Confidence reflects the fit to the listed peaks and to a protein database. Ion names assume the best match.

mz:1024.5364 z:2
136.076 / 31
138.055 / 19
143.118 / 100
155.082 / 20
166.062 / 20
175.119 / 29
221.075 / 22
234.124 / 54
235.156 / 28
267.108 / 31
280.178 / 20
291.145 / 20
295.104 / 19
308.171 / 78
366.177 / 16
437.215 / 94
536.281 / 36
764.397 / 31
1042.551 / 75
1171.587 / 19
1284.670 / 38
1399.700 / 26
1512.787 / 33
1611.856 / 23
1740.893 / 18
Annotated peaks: y1+ +R at 175.12; y9+ at 1042.55; y10+ +E at 1171.59; y11+ +L at 1284.67; y12+ +D at 1399.70; y13+ +L at 1512.79; y14+ +V at 1611.86; y15+ +E at 1740.89; b2+ +(+57.02)-IH at 308.17; b3+ +E at 437.22; b4+ +V at 536.28; b6+ +LD at 764.40; a1+ at 143.12; a2+ at 280.18; int GP at 155.08; int HE at 267.11; int HEV at 366.18
Sequence: (+57.02)-IHEVLDLEPLGPVC(+57.02)PFR
ID confidence: about even
Alternative assignments: IH(+57.02)EVLDLEPLGPVC(+57.02)PFR, less likely
The peaks do not settle the modification site.

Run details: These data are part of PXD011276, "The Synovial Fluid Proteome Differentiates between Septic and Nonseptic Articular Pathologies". The material is from Equus caballus. Sample details: material: synovial fluid; health: healthy; collection: post mortem, abattoir; extract: ProteoMiner low-abundance protein enrichment, on-bead tryptic digest. enzyme=trypsin. The data come from Q Exactive.